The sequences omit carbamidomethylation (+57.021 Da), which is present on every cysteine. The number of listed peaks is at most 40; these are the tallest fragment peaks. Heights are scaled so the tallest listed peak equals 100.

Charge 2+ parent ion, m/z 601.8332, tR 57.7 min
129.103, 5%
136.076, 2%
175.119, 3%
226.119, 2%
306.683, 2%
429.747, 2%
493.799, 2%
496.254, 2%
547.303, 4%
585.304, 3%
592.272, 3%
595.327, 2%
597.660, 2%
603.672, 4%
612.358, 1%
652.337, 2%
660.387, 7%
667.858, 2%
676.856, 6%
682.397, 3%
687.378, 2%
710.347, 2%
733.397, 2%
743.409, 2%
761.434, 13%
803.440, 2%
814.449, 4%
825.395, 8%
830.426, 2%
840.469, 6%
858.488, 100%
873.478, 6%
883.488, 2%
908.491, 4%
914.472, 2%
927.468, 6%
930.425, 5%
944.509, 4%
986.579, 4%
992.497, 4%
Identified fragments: 858.49 (y7), 761.43 (y6), 660.39 (y5), 840.47 (y7-H2O), 547.30 (y4), 986.58 (y8), 585.30 (PTLIC internal), 175.12 (y1), 493.80 (y8^2+), 429.75 (y7^2+)
Top candidate: TDKPTLICVR (prob. 0.99)
Mods: only the fixed ones; Chemical formula: C51H91N15O16S; Theoretical neutral mass: 1201.6489 Da; Bonds covered: 6 of 9; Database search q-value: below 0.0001; Measured neutral mass: 1201.652 Da

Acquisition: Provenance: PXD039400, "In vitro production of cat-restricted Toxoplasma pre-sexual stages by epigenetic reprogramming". The study's record names Homo sapiens and Toxoplasma gondii RH. Protease: trypsin. For these measurements the instrument was Q Exactive HF.